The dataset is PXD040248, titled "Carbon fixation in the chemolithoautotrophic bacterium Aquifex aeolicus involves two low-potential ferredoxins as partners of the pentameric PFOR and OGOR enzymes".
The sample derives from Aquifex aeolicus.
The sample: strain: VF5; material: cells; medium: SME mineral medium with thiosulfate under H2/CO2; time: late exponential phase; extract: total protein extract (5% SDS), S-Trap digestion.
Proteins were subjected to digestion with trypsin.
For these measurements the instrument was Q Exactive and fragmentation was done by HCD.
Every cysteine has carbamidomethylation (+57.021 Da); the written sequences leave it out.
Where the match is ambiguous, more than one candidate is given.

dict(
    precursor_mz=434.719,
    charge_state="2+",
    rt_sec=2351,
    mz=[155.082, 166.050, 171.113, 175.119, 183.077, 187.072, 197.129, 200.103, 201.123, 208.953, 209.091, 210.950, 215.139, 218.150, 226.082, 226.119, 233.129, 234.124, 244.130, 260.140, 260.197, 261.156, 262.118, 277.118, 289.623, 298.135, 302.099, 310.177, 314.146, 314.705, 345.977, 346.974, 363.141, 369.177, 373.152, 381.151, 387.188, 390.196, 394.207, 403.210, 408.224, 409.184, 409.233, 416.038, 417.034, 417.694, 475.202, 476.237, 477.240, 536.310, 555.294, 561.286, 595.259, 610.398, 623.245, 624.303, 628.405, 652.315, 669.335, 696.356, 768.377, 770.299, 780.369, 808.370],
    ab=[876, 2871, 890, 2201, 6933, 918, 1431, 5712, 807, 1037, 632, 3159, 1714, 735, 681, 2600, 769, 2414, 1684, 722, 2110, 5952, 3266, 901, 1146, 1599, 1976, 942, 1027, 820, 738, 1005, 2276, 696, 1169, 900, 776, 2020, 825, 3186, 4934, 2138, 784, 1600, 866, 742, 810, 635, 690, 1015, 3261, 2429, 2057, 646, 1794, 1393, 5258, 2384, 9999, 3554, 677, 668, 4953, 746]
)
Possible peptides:
- AQNFFNK (high)
Modified residues: none | Chemical formula: C40H57N11O11 | Theoretical neutral mass: 867.4239 Da | Backbone bonds with an ion: 4 of 6 | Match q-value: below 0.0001 | Source protein: Large ribosomal subunit protein bL32 (rpmF, O67187) | Residues: 18-24 | Protein's organism: Aquifex aeolicus | Order taken from the database: A1-Q2, N6-K7
Identified fragments: 669.335 -> y5; 183.077 -> b2-NH3; 261.156 -> y2; 200.103 -> b2; 780.369 -> y6-NH3; 408.224 -> y3; 555.294 -> y4; 652.315 -> y5-NH3; 409.184 -> internal-NFF; 244.130 -> y2-NH3; 314.146 -> b3